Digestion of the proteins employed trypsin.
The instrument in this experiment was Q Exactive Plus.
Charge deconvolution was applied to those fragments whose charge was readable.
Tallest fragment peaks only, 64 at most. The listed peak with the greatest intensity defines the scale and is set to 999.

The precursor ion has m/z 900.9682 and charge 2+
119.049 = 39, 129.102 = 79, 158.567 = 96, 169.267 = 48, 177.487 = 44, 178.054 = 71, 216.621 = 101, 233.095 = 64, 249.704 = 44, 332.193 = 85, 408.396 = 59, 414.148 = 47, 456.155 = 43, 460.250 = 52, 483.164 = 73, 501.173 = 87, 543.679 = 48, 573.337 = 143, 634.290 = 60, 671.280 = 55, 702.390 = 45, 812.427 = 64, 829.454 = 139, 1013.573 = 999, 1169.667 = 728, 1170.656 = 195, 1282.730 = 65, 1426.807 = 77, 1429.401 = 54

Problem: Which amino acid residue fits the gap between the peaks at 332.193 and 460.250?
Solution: gap=128.057; residue=glutamine (Q); residue mass=128.059

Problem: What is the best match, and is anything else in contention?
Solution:
1) EMNGSLGVLAQQLQNAK [very high, 99%]

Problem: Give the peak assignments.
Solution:
* 129.102 = y1-18
* 233.095 = a2
* 332.193 = y3
* 414.148 = b4-18
* 460.250 = y4
* 501.173 = b5-18
* 573.337 = y5
* 671.280 = b7-18
* 812.427 = y7-17
* 829.454 = y7
* 1013.573 = y9
* 1169.667 = y11
* 1282.730 = y12
* 1426.807 = y14

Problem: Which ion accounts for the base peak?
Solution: m/z 1013.573 is due to y9, that is, the last 9 residues (LAQQLQNAK), charge 1+.